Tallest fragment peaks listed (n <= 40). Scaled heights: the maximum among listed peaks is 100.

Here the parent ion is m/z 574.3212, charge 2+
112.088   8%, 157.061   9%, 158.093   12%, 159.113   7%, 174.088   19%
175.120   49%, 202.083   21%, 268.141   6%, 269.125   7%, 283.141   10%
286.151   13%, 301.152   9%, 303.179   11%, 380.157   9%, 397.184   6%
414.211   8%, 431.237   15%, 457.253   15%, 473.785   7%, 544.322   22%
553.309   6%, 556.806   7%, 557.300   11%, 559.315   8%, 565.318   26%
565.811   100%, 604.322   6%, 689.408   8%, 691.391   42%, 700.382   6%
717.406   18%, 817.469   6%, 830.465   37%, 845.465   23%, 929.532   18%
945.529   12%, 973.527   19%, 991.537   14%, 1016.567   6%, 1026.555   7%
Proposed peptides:
* NSVRFLQQR (high)
Mods: none; Error: +1.8 ppm; Order taken from the database: N1-S2
Annotated peaks:
112.088   8% "imm. R-NH3", 157.061   9% "?", 158.093   12% "y1-NH3", 159.113   7% "?", 174.088   19% "a2"
175.120   49% "y1", 202.083   21% "b2", 268.141   6% "?", 269.125   7% "?", 283.141   10% "b3-H2O"
286.151   13% "y2-NH3", 301.152   9% "b3", 303.179   11% "y2", 380.157   9% "?", 397.184   6% "?"
414.211   8% "y3-NH3", 431.237   15% "y3", 457.253   15% "b4", 473.785   7% "y7 2+", 544.322   22% "y4"
553.309   6% "?", 556.806   7% "?", 557.300   11% "?", 559.315   8% "?", 565.318   26% "parent-H2O 2+"
565.811   100% "parent-NH3 2+", 604.322   6% "b5", 689.408   8% "a6", 691.391   42% "y5", 700.382   6% "b6-NH3"
717.406   18% "b6", 817.469   6% "a7", 830.465   37% "y6-NH3", 845.465   23% "b7", 929.532   18% "y7-NH3"
945.529   12% "a8", 973.527   19% "b8", 991.537   14% "?", 1016.567   6% "y8-NH3", 1026.555   7% "?"

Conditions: The sample was sourced from Homo sapiens. Proteins were proteolysed with trypsin. The peptide ions were fragmented by HCD.